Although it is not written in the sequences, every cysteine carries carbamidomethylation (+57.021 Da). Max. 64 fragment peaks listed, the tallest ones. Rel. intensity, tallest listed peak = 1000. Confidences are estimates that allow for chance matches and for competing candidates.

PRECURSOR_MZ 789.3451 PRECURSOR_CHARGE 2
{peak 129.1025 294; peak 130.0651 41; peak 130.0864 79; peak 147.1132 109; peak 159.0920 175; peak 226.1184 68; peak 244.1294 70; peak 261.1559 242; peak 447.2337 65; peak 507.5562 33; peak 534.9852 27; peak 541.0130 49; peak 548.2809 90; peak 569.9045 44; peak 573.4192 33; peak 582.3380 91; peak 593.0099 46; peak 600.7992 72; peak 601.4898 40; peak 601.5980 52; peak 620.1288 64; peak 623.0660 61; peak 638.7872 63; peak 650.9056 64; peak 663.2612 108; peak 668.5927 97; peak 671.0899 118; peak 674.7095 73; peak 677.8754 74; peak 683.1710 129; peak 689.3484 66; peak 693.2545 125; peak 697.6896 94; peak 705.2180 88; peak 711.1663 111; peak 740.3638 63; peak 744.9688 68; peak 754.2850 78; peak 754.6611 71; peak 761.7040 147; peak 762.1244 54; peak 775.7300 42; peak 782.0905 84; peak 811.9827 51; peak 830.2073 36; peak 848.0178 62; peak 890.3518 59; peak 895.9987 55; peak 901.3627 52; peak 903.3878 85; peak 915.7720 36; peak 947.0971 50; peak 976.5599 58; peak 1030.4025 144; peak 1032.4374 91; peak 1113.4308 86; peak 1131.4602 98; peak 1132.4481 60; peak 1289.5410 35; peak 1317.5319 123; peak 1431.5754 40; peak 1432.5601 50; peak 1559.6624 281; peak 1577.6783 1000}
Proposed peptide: ENEDRQEETWNK
Confidence in the match: 0.90
Competing matches: n/a
Mods: none | Formula: C64H96N20O27 | Monoisotopic mass: 1576.6754 Da | Matched intensity: 43% | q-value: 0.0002 | From protein: 73 kDa paraflagellar rod protein (PFRC, Q26789) | Position in protein: 314-325 | Observed mass: 1576.676 Da
Peak annotations: 1577.6783 (parent), 129.1025 (y1-H2O), 261.1559 (y2), 159.0920 (Imm-W), 1030.4025 (b8), 1317.5319 (b10), 147.1132 (y1), 1131.4602 (b9), 548.2809 (y4), 1113.4308 (b9-H2O), 130.0864 (y1-NH3), 244.1294 (y2-NH3), 447.2337 (y3), 901.3627 (b7), 1431.5754 (b11), 1289.5410 (a10)

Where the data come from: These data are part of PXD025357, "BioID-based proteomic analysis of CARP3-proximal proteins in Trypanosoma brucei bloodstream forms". The biological material was derived from Trypanosoma brucei. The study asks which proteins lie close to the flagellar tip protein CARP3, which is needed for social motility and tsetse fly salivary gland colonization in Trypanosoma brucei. Experimental condition: material: cells; time: bloodstream form. Digestion protease: trypsin. These spectra were measured on Q Exactive. Fragment peaks have been charge-reduced to 1+ wherever their charge could be determined.